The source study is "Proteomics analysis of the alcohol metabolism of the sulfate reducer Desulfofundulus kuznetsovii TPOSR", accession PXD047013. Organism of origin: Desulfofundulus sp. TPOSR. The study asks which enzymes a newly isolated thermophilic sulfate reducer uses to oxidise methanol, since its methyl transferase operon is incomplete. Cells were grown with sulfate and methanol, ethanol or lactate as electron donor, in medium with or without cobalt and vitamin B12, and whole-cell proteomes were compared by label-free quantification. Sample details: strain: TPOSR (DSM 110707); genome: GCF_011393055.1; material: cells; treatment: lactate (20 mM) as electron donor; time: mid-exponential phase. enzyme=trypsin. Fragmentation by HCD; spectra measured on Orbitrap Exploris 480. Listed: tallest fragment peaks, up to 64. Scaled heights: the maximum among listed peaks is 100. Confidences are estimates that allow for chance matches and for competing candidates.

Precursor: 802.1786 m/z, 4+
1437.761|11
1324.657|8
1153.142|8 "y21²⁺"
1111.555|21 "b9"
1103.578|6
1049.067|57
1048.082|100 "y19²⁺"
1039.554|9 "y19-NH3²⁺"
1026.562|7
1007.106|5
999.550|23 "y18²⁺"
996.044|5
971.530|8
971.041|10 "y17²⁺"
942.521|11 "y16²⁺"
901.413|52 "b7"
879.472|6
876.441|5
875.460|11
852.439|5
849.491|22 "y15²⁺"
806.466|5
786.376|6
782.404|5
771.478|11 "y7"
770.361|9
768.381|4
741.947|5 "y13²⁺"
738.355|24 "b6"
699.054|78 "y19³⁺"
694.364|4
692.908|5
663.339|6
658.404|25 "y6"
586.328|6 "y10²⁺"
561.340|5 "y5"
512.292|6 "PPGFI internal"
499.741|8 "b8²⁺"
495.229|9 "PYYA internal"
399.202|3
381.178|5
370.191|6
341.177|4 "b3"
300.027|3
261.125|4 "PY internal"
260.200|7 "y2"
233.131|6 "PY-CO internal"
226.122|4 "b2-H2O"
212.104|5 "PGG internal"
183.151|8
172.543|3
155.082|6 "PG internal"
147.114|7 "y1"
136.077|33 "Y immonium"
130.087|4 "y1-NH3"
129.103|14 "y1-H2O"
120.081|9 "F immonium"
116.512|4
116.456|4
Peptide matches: {"DKPYYAYPLPGGWSQVVLREDLPPGFIK": 0.99}
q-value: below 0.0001; Source protein: ParB-like catalytic effector domain-containing protein (SAMN02745219_02057, A0A1M6HN15); Measured neutral mass: 3204.685 Da